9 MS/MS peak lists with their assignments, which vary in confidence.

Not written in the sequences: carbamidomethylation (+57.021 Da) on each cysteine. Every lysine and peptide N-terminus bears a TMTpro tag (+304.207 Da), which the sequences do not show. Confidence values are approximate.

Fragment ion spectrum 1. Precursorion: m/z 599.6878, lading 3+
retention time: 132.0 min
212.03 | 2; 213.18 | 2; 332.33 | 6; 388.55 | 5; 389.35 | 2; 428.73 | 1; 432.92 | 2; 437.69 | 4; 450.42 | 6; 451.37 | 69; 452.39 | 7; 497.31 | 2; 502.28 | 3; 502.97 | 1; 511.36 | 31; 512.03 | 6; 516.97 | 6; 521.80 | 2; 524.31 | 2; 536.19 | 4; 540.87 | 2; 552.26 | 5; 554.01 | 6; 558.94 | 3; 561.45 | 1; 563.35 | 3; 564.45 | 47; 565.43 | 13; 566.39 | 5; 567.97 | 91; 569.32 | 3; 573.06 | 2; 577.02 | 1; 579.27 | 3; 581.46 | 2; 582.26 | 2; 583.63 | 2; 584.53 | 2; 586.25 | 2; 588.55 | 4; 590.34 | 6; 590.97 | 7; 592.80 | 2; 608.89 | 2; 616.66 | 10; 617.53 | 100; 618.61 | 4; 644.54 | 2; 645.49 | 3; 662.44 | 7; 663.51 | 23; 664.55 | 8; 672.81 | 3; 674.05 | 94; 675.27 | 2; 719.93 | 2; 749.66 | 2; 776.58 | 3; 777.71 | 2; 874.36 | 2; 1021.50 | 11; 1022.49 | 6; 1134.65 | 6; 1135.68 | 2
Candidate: GEN(deam)GPGGFIVLK
Assignment confidence: very low
Other contenders: none found
Marked peaks:
212.03 | 2 = unassigned; 213.18 | 2 = unassigned; 332.33 | 6 = unassigned; 388.55 | 5 = unassigned; 389.35 | 2 = unassigned; 428.73 | 1 = unassigned; 432.92 | 2 = unassigned; 437.69 | 4 = b7 2+; 450.42 | 6 = unassigned; 451.37 | 69 = y1; 452.39 | 7 = y1 iso1; 497.31 | 2 = unassigned; 502.28 | 3 = b8-H2O 2+; 502.97 | 1 = unassigned; 511.36 | 31 = b8 2+; 512.03 | 6 = unassigned; 516.97 | 6 = unassigned; 521.80 | 2 = unassigned; 524.31 | 2 = unassigned; 536.19 | 4 = unassigned; 540.87 | 2 = unassigned; 552.26 | 5 = unassigned; 554.01 | 6 = unassigned; 558.94 | 3 = unassigned; 561.45 | 1 = unassigned; 563.35 | 3 = unassigned; 564.45 | 47 = y2; 565.43 | 13 = y2 iso1; 566.39 | 5 = unassigned; 567.97 | 91 = b9 2+ or y8 2+; 569.32 | 3 = unassigned; 573.06 | 2 = unassigned; 577.02 | 1 = unassigned; 579.27 | 3 = unassigned; 581.46 | 2 = unassigned; 582.26 | 2 = unassigned; 583.63 | 2 = unassigned; 584.53 | 2 = unassigned; 586.25 | 2 = unassigned; 588.55 | 4 = unassigned; 590.34 | 6 = unassigned; 590.97 | 7 = unassigned; 592.80 | 2 = unassigned; 608.89 | 2 = unassigned; 616.66 | 10 = unassigned; 617.53 | 100 = b10 2+; 618.61 | 4 = unassigned; 644.54 | 2 = unassigned; 645.49 | 3 = unassigned; 662.44 | 7 = unassigned; 663.51 | 23 = y3; 664.55 | 8 = y3 iso1; 672.81 | 3 = unassigned; 674.05 | 94 = b11 2+; 675.27 | 2 = unassigned; 719.93 | 2 = unassigned; 749.66 | 2 = unassigned; 776.58 | 3 = y4; 777.71 | 2 = unassigned; 874.36 | 2 = unassigned; 1021.50 | 11 = b8; 1022.49 | 6 = b8 iso1; 1134.65 | 6 = b9; 1135.68 | 2 = b9 iso1

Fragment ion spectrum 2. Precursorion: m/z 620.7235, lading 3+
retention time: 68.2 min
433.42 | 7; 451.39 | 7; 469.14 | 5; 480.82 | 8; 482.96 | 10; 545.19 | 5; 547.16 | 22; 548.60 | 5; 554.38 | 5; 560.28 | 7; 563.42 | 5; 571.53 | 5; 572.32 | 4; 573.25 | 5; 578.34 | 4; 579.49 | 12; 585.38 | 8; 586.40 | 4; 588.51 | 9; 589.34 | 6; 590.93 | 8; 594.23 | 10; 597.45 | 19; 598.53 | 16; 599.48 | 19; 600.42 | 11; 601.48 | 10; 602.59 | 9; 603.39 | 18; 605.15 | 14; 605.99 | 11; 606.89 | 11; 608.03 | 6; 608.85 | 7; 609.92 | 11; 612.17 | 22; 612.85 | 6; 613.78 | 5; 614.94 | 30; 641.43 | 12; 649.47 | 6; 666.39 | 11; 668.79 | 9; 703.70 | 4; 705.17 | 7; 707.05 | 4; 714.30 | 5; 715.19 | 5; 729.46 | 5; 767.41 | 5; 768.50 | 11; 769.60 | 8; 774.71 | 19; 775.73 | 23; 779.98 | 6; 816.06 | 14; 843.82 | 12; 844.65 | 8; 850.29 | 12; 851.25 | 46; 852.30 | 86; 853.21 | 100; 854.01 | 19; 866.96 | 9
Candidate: KQVQTSQK picked at isotope +1
Assignment confidence: fairly high
Other contenders: none found
Order not shown by the fragments: K1-V3
Marked peaks:
433.42 | 7 = unassigned; 451.39 | 7 = y1; 469.14 | 5 = unassigned; 480.82 | 8 = unassigned; 482.96 | 10 = b3 2+; 545.19 | 5 = unassigned; 547.16 | 22 = b4 2+; 548.60 | 5 = unassigned; 554.38 | 5 = unassigned; 560.28 | 7 = unassigned; 563.42 | 5 = unassigned; 571.53 | 5 = unassigned; 572.32 | 4 = unassigned; 573.25 | 5 = unassigned; 578.34 | 4 = unassigned; 579.49 | 12 = y2; 585.38 | 8 = unassigned; 586.40 | 4 = unassigned; 588.51 | 9 = unassigned; 589.34 | 6 = unassigned; 590.93 | 8 = unassigned; 594.23 | 10 = unassigned; 597.45 | 19 = b5 2+; 598.53 | 16 = unassigned; 599.48 | 19 = unassigned; 600.42 | 11 = unassigned; 601.48 | 10 = unassigned; 602.59 | 9 = unassigned; 603.39 | 18 = unassigned; 605.15 | 14 = unassigned; 605.99 | 11 = unassigned; 606.89 | 11 = unassigned; 608.03 | 6 = unassigned; 608.85 | 7 = unassigned; 609.92 | 11 = unassigned; 612.17 | 22 = unassigned; 612.85 | 6 = unassigned; 613.78 | 5 = unassigned; 614.94 | 30 = unassigned; 641.43 | 12 = unassigned; 649.47 | 6 = unassigned; 666.39 | 11 = y3; 668.79 | 9 = unassigned; 703.70 | 4 = unassigned; 705.17 | 7 = unassigned; 707.05 | 4 = unassigned; 714.30 | 5 = unassigned; 715.19 | 5 = unassigned; 729.46 | 5 = unassigned; 767.41 | 5 = y4; 768.50 | 11 = unassigned; 769.60 | 8 = unassigned; 774.71 | 19 = unassigned; 775.73 | 23 = unassigned; 779.98 | 6 = unassigned; 816.06 | 14 = unassigned; 843.82 | 12 = unassigned; 844.65 | 8 = unassigned; 850.29 | 12 = unassigned; 851.25 | 46 = unassigned; 852.30 | 86 = unassigned; 853.21 | 100 = unassigned; 854.01 | 19 = unassigned; 866.96 | 9 = unassigned

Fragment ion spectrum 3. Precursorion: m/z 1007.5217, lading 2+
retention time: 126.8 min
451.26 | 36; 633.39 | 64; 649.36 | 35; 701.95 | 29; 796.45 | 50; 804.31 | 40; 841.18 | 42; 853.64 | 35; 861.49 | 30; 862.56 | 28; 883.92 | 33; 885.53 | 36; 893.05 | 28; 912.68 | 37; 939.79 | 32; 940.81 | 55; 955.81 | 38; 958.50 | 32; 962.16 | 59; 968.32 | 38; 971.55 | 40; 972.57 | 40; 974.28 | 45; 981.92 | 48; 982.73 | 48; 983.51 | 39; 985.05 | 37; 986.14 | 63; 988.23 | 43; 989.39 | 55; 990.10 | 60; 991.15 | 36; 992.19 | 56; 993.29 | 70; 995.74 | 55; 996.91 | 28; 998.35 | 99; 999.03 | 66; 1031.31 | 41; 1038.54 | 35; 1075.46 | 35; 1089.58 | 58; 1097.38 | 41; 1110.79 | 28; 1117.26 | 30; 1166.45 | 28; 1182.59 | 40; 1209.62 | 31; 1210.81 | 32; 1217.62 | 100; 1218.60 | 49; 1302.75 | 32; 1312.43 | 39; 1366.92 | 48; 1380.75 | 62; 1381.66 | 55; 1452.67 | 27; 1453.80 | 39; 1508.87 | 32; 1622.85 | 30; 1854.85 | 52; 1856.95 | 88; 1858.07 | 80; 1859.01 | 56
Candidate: SLQYGEQVNEILCR picked at isotope +1
Assignment confidence: high
Other contenders: none found
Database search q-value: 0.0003; Order not shown by the fragments: S1-L2, G5-Q7, N9-E10, I11-R14
Marked peaks:
451.26 | 36 = unassigned; 633.39 | 64 = b3; 649.36 | 35 = unassigned; 701.95 | 29 = unassigned; 796.45 | 50 = b4; 804.31 | 40 = y6; 841.18 | 42 = unassigned; 853.64 | 35 = unassigned; 861.49 | 30 = unassigned; 862.56 | 28 = unassigned; 883.92 | 33 = unassigned; 885.53 | 36 = unassigned; 893.05 | 28 = unassigned; 912.68 | 37 = unassigned; 939.79 | 32 = unassigned; 940.81 | 55 = unassigned; 955.81 | 38 = unassigned; 958.50 | 32 = unassigned; 962.16 | 59 = unassigned; 968.32 | 38 = unassigned; 971.55 | 40 = unassigned; 972.57 | 40 = unassigned; 974.28 | 45 = unassigned; 981.92 | 48 = unassigned; 982.73 | 48 = unassigned; 983.51 | 39 = unassigned; 985.05 | 37 = unassigned; 986.14 | 63 = unassigned; 988.23 | 43 = unassigned; 989.39 | 55 = unassigned; 990.10 | 60 = unassigned; 991.15 | 36 = unassigned; 992.19 | 56 = unassigned; 993.29 | 70 = unassigned; 995.74 | 55 = unassigned; 996.91 | 28 = unassigned; 998.35 | 99 = prec-H2O 2+; 999.03 | 66 = unassigned; 1031.31 | 41 = unassigned; 1038.54 | 35 = unassigned; 1075.46 | 35 = unassigned; 1089.58 | 58 = unassigned; 1097.38 | 41 = unassigned; 1110.79 | 28 = b7; 1117.26 | 30 = unassigned; 1166.45 | 28 = unassigned; 1182.59 | 40 = unassigned; 1209.62 | 31 = b8; 1210.81 | 32 = unassigned; 1217.62 | 100 = y10; 1218.60 | 49 = y10 iso1; 1302.75 | 32 = unassigned; 1312.43 | 39 = unassigned; 1366.92 | 48 = unassigned; 1380.75 | 62 = y11; 1381.66 | 55 = y11 iso1; 1452.67 | 27 = b10; 1453.80 | 39 = unassigned; 1508.87 | 32 = y12; 1622.85 | 30 = unassigned; 1854.85 | 52 = unassigned; 1856.95 | 88 = unassigned; 1858.07 | 80 = unassigned; 1859.01 | 56 = unassigned

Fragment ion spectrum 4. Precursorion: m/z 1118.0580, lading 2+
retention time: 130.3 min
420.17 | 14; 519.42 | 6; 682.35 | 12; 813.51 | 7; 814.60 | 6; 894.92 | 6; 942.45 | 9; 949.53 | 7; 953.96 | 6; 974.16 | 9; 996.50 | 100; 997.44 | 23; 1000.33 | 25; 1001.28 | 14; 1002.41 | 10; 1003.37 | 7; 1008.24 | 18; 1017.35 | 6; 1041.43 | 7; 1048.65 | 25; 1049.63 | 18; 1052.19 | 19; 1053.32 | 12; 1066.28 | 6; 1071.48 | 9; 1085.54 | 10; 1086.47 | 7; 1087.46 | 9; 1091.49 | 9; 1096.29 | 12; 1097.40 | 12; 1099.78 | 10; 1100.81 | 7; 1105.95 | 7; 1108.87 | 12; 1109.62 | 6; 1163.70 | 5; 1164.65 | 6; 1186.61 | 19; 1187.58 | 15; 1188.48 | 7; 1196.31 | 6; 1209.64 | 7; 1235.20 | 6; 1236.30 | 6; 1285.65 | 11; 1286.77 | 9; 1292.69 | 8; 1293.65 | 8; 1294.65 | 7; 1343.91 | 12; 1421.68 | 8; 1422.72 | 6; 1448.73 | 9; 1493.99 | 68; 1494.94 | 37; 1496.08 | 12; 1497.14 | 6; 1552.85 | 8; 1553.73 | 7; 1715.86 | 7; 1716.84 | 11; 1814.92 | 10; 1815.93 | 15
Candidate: DVYMEEDVYQLQELR picked at isotope +1
Assignment confidence: high
Other contenders: none found
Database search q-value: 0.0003; Order not shown by the fragments: Q10-R15
Marked peaks:
420.17 | 14 = b1; 519.42 | 6 = b2; 682.35 | 12 = b3; 813.51 | 7 = b4; 814.60 | 6 = unassigned; 894.92 | 6 = unassigned; 942.45 | 9 = b5; 949.53 | 7 = y7; 953.96 | 6 = unassigned; 974.16 | 9 = unassigned; 996.50 | 100 = unassigned; 997.44 | 23 = unassigned; 1000.33 | 25 = unassigned; 1001.28 | 14 = unassigned; 1002.41 | 10 = unassigned; 1003.37 | 7 = unassigned; 1008.24 | 18 = unassigned; 1017.35 | 6 = unassigned; 1041.43 | 7 = unassigned; 1048.65 | 25 = y8; 1049.63 | 18 = y8 iso1; 1052.19 | 19 = unassigned; 1053.32 | 12 = unassigned; 1066.28 | 6 = unassigned; 1071.48 | 9 = b6; 1085.54 | 10 = unassigned; 1086.47 | 7 = unassigned; 1087.46 | 9 = unassigned; 1091.49 | 9 = unassigned; 1096.29 | 12 = unassigned; 1097.40 | 12 = unassigned; 1099.78 | 10 = unassigned; 1100.81 | 7 = unassigned; 1105.95 | 7 = unassigned; 1108.87 | 12 = prec-H2O 2+; 1109.62 | 6 = unassigned; 1163.70 | 5 = y9; 1164.65 | 6 = unassigned; 1186.61 | 19 = b7; 1187.58 | 15 = b7 iso1; 1188.48 | 7 = unassigned; 1196.31 | 6 = unassigned; 1209.64 | 7 = unassigned; 1235.20 | 6 = unassigned; 1236.30 | 6 = unassigned; 1285.65 | 11 = b8; 1286.77 | 9 = b8 iso1; 1292.69 | 8 = y10; 1293.65 | 8 = unassigned; 1294.65 | 7 = unassigned; 1343.91 | 12 = unassigned; 1421.68 | 8 = y11; 1422.72 | 6 = y11 iso1; 1448.73 | 9 = b9; 1493.99 | 68 = unassigned; 1494.94 | 37 = unassigned; 1496.08 | 12 = unassigned; 1497.14 | 6 = unassigned; 1552.85 | 8 = y12; 1553.73 | 7 = y12 iso1; 1715.86 | 7 = y13; 1716.84 | 11 = unassigned; 1814.92 | 10 = y14; 1815.93 | 15 = unassigned

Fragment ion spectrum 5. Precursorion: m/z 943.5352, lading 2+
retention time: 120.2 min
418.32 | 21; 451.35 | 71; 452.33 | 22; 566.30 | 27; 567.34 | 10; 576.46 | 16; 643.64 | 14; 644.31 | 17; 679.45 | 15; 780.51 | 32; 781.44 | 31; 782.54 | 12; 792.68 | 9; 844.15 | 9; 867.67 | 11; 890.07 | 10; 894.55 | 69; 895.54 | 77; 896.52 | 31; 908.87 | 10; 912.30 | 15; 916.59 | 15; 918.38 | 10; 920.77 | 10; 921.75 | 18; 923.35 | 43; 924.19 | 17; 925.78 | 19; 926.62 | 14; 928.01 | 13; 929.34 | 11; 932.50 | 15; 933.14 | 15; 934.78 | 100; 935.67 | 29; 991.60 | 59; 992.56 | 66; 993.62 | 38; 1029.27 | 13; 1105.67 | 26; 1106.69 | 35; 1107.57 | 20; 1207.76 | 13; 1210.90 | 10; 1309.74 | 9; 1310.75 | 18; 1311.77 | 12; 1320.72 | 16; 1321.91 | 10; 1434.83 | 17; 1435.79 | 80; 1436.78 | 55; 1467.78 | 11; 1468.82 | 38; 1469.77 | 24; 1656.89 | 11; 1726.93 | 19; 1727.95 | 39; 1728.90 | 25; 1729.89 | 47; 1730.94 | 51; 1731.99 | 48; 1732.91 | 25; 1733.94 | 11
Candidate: unknown

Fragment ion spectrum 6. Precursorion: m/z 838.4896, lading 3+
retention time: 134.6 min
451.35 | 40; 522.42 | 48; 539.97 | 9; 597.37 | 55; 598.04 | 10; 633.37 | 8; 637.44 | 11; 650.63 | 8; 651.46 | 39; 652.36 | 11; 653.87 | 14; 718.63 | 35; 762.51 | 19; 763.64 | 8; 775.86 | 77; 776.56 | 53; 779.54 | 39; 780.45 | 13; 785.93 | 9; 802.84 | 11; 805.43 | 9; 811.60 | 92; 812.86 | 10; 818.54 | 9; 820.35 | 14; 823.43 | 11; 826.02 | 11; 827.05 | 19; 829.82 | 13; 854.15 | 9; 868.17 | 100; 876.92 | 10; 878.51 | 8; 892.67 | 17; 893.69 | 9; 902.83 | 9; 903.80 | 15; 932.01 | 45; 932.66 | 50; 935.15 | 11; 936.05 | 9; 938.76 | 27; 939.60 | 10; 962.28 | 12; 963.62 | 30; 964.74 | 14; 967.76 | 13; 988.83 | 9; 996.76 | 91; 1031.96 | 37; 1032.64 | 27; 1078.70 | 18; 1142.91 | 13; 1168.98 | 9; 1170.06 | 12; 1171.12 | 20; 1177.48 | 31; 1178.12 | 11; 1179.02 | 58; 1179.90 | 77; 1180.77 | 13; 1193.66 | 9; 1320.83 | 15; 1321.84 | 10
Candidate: NKLNDLEDALQQ(deam)AK
Assignment confidence: fairly high
Other contenders: none found
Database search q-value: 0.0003; Order not shown by the fragments: N1-D5, E7-D8
Marked peaks:
451.35 | 40 = y1; 522.42 | 48 = y2; 539.97 | 9 = y7 2+ or b4 2+; 597.37 | 55 = b5 2+; 598.04 | 10 = unassigned; 633.37 | 8 = unassigned; 637.44 | 11 = unassigned; 650.63 | 8 = unassigned; 651.46 | 39 = y3; 652.36 | 11 = y3 iso1; 653.87 | 14 = b6 2+; 718.63 | 35 = y10 2+ or b7 2+; 762.51 | 19 = y4-NH3; 763.64 | 8 = y4-NH3 iso1; 775.86 | 77 = b8 2+ or y11 2+; 776.56 | 53 = unassigned; 779.54 | 39 = y4; 780.45 | 13 = y4 iso1; 785.93 | 9 = unassigned; 802.84 | 11 = unassigned; 805.43 | 9 = unassigned; 811.60 | 92 = b9 2+; 812.86 | 10 = unassigned; 818.54 | 9 = unassigned; 820.35 | 14 = unassigned; 823.43 | 11 = unassigned; 826.02 | 11 = unassigned; 827.05 | 19 = unassigned; 829.82 | 13 = unassigned; 854.15 | 9 = unassigned; 868.17 | 100 = b10 2+; 876.92 | 10 = unassigned; 878.51 | 8 = unassigned; 892.67 | 17 = y5; 893.69 | 9 = y5 iso1; 902.83 | 9 = unassigned; 903.80 | 15 = unassigned; 932.01 | 45 = b11 2+; 932.66 | 50 = unassigned; 935.15 | 11 = unassigned; 936.05 | 9 = unassigned; 938.76 | 27 = unassigned; 939.60 | 10 = unassigned; 962.28 | 12 = unassigned; 963.62 | 30 = y6; 964.74 | 14 = unassigned; 967.76 | 13 = unassigned; 988.83 | 9 = unassigned; 996.76 | 91 = b12 2+; 1031.96 | 37 = b13 2+; 1032.64 | 27 = unassigned; 1078.70 | 18 = y7 or b4; 1142.91 | 13 = unassigned; 1168.98 | 9 = unassigned; 1170.06 | 12 = unassigned; 1171.12 | 20 = unassigned; 1177.48 | 31 = unassigned; 1178.12 | 11 = unassigned; 1179.02 | 58 = unassigned; 1179.90 | 77 = unassigned; 1180.77 | 13 = unassigned; 1193.66 | 9 = unassigned; 1320.83 | 15 = y9; 1321.84 | 10 = y9 iso1

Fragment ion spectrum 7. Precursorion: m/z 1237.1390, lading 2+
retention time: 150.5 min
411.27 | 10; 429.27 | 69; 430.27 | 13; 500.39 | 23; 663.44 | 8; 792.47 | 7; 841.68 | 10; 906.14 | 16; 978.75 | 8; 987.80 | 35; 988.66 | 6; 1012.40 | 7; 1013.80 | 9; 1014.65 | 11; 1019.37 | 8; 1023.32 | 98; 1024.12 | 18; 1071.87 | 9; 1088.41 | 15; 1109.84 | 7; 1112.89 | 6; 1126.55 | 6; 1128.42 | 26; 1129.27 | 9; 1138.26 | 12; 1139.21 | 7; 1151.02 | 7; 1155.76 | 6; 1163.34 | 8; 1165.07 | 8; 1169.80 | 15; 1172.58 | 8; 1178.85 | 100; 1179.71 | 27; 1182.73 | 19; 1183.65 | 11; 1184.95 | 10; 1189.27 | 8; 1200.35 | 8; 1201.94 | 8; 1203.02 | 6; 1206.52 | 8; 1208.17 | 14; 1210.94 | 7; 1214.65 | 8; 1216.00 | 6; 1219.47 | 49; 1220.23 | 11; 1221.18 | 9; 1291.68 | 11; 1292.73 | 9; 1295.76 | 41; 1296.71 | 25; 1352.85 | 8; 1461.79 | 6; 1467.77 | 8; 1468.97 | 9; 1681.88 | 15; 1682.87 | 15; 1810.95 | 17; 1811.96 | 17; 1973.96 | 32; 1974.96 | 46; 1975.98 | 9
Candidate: YTLNDTGLLGDDVEYAPLTV
Assignment confidence: fairly high
Other contenders: none found
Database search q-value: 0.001; Order not shown by the fragments: Y1-T6, G7-L8, D12-V13, P17-V20
Marked peaks:
411.27 | 10 = y4-H2O; 429.27 | 69 = y4; 430.27 | 13 = y4 iso1; 500.39 | 23 = y5; 663.44 | 8 = y6; 792.47 | 7 = y7; 841.68 | 10 = unassigned; 906.14 | 16 = unassigned; 978.75 | 8 = unassigned; 987.80 | 35 = unassigned; 988.66 | 6 = unassigned; 1012.40 | 7 = unassigned; 1013.80 | 9 = unassigned; 1014.65 | 11 = unassigned; 1019.37 | 8 = unassigned; 1023.32 | 98 = unassigned; 1024.12 | 18 = unassigned; 1071.87 | 9 = unassigned; 1088.41 | 15 = unassigned; 1109.84 | 7 = unassigned; 1112.89 | 6 = unassigned; 1126.55 | 6 = unassigned; 1128.42 | 26 = unassigned; 1129.27 | 9 = unassigned; 1138.26 | 12 = unassigned; 1139.21 | 7 = unassigned; 1151.02 | 7 = unassigned; 1155.76 | 6 = unassigned; 1163.34 | 8 = unassigned; 1165.07 | 8 = unassigned; 1169.80 | 15 = unassigned; 1172.58 | 8 = unassigned; 1178.85 | 100 = unassigned; 1179.71 | 27 = unassigned; 1182.73 | 19 = b8; 1183.65 | 11 = b8 iso1; 1184.95 | 10 = unassigned; 1189.27 | 8 = unassigned; 1200.35 | 8 = unassigned; 1201.94 | 8 = unassigned; 1203.02 | 6 = unassigned; 1206.52 | 8 = unassigned; 1208.17 | 14 = unassigned; 1210.94 | 7 = unassigned; 1214.65 | 8 = unassigned; 1216.00 | 6 = unassigned; 1219.47 | 49 = unassigned; 1220.23 | 11 = unassigned; 1221.18 | 9 = unassigned; 1291.68 | 11 = y12; 1292.73 | 9 = y12 iso1; 1295.76 | 41 = b9; 1296.71 | 25 = b9 iso1; 1352.85 | 8 = b10; 1461.79 | 6 = y14; 1467.77 | 8 = b11; 1468.97 | 9 = b11 iso1; 1681.88 | 15 = b13; 1682.87 | 15 = b13 iso1; 1810.95 | 17 = b14; 1811.96 | 17 = b14 iso1; 1973.96 | 32 = b15; 1974.96 | 46 = b15 iso1; 1975.98 | 9 = unassigned

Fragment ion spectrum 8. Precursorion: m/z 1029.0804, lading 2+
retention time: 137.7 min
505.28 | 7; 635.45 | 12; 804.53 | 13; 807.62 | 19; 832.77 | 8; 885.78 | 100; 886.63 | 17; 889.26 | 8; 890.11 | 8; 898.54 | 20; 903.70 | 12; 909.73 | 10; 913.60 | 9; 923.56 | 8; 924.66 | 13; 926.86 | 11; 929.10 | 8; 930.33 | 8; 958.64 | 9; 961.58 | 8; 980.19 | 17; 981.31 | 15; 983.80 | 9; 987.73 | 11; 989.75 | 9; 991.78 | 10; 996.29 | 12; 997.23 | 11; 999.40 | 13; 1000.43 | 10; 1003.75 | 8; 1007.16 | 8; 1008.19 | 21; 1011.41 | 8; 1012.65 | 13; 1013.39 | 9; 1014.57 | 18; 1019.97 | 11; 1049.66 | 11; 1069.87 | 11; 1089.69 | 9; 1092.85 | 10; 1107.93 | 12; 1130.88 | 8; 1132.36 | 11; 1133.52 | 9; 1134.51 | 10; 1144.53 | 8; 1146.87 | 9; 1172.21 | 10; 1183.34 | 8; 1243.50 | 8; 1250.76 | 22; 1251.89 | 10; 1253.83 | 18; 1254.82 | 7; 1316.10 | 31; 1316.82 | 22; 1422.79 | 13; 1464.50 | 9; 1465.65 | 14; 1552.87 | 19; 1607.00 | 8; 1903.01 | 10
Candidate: SLPSDLAFN(deam)GDLAK
Assignment confidence: low
Other contenders: none found
Marked peaks:
505.28 | 7 = unassigned; 635.45 | 12 = y3; 804.53 | 13 = b5; 807.62 | 19 = y5; 832.77 | 8 = unassigned; 885.78 | 100 = unassigned; 886.63 | 17 = unassigned; 889.26 | 8 = unassigned; 890.11 | 8 = unassigned; 898.54 | 20 = unassigned; 903.70 | 12 = unassigned; 909.73 | 10 = unassigned; 913.60 | 9 = unassigned; 923.56 | 8 = unassigned; 924.66 | 13 = unassigned; 926.86 | 11 = unassigned; 929.10 | 8 = unassigned; 930.33 | 8 = unassigned; 958.64 | 9 = unassigned; 961.58 | 8 = unassigned; 980.19 | 17 = unassigned; 981.31 | 15 = unassigned; 983.80 | 9 = unassigned; 987.73 | 11 = unassigned; 989.75 | 9 = unassigned; 991.78 | 10 = unassigned; 996.29 | 12 = unassigned; 997.23 | 11 = unassigned; 999.40 | 13 = unassigned; 1000.43 | 10 = unassigned; 1003.75 | 8 = unassigned; 1007.16 | 8 = unassigned; 1008.19 | 21 = unassigned; 1011.41 | 8 = unassigned; 1012.65 | 13 = unassigned; 1013.39 | 9 = unassigned; 1014.57 | 18 = unassigned; 1019.97 | 11 = prec-H2O 2+; 1049.66 | 11 = unassigned; 1069.87 | 11 = unassigned; 1089.69 | 9 = unassigned; 1092.85 | 10 = unassigned; 1107.93 | 12 = unassigned; 1130.88 | 8 = unassigned; 1132.36 | 11 = unassigned; 1133.52 | 9 = unassigned; 1134.51 | 10 = unassigned; 1144.53 | 8 = unassigned; 1146.87 | 9 = unassigned; 1172.21 | 10 = unassigned; 1183.34 | 8 = unassigned; 1243.50 | 8 = unassigned; 1250.76 | 22 = b9; 1251.89 | 10 = b9 iso1; 1253.83 | 18 = y9; 1254.82 | 7 = y9 iso1; 1316.10 | 31 = unassigned; 1316.82 | 22 = unassigned; 1422.79 | 13 = b11; 1464.50 | 9 = unassigned; 1465.65 | 14 = unassigned; 1552.87 | 19 = y12; 1607.00 | 8 = b13; 1903.01 | 10 = unassigned

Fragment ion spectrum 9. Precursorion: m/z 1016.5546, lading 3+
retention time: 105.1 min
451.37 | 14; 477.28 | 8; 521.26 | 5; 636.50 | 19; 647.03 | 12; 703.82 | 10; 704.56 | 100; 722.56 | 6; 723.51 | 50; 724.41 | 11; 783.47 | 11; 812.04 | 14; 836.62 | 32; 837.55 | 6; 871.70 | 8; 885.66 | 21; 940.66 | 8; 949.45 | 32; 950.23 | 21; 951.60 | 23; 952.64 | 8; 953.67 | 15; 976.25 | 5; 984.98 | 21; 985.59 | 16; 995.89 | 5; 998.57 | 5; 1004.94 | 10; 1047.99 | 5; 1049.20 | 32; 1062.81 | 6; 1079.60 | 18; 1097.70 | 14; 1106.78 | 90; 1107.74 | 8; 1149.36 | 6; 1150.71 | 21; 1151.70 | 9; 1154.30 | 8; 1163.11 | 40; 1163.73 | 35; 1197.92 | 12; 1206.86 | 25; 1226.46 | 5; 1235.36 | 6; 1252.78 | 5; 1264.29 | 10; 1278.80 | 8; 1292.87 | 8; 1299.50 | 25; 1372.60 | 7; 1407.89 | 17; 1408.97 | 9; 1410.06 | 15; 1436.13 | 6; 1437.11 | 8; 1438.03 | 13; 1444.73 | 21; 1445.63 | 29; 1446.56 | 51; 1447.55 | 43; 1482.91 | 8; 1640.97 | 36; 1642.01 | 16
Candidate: SEKPLEN(deam)GTGFQAQDISGQK
Assignment confidence: fairly high
Other contenders: none found
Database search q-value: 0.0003; Order not shown by the fragments: S1-E2, P4-E6, G8-T9, G10-F11
Marked peaks:
451.37 | 14 = y1; 477.28 | 8 = b3 2+; 521.26 | 5 = b2; 636.50 | 19 = y3; 647.03 | 12 = b6 2+; 703.82 | 10 = unassigned; 704.56 | 100 = b7 2+ or y10-H2O 2+; 722.56 | 6 = unassigned; 723.51 | 50 = y4; 724.41 | 11 = y4 iso1; 783.47 | 11 = b9 2+ or y12-H2O 2+; 812.04 | 14 = b10 2+ or y13-H2O 2+; 836.62 | 32 = y5; 837.55 | 6 = y5 iso1; 871.70 | 8 = unassigned; 885.66 | 21 = b11 2+; 940.66 | 8 = b12-H2O 2+; 949.45 | 32 = b12 2+; 950.23 | 21 = unassigned; 951.60 | 23 = y6; 952.64 | 8 = y6 iso1; 953.67 | 15 = b3; 976.25 | 5 = b13-H2O 2+; 984.98 | 21 = b13 2+; 985.59 | 16 = unassigned; 995.89 | 5 = unassigned; 998.57 | 5 = unassigned; 1004.94 | 10 = unassigned; 1047.99 | 5 = y17 2+; 1049.20 | 32 = b14 2+; 1062.81 | 6 = unassigned; 1079.60 | 18 = y7; 1097.70 | 14 = b15-H2O 2+; 1106.78 | 90 = b15 2+; 1107.74 | 8 = unassigned; 1149.36 | 6 = unassigned; 1150.71 | 21 = y8; 1151.70 | 9 = y8 iso1; 1154.30 | 8 = b16-H2O 2+; 1163.11 | 40 = b16 2+; 1163.73 | 35 = unassigned; 1197.92 | 12 = b17-H2O 2+; 1206.86 | 25 = b17 2+; 1226.46 | 5 = unassigned; 1235.36 | 6 = b18 2+; 1252.78 | 5 = unassigned; 1264.29 | 10 = y18 2+; 1278.80 | 8 = y9; 1292.87 | 8 = b6; 1299.50 | 25 = b19 2+; 1372.60 | 7 = unassigned; 1407.89 | 17 = b7; 1408.97 | 9 = b7 iso1; 1410.06 | 15 = unassigned; 1436.13 | 6 = unassigned; 1437.11 | 8 = unassigned; 1438.03 | 13 = unassigned; 1444.73 | 21 = unassigned; 1445.63 | 29 = unassigned; 1446.56 | 51 = unassigned; 1447.55 | 43 = unassigned; 1482.91 | 8 = y11; 1640.97 | 36 = y13; 1642.01 | 16 = y13 iso1

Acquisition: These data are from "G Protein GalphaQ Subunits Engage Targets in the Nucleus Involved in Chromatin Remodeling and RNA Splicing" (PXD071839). Material from Homo sapiens was analysed. Enzyme used for proteolysis: trypsin. Instrument: Orbitrap Fusion (fragmentation by CID). Low-resolution MS/MS; allow 0.5 m/z on fragment masses.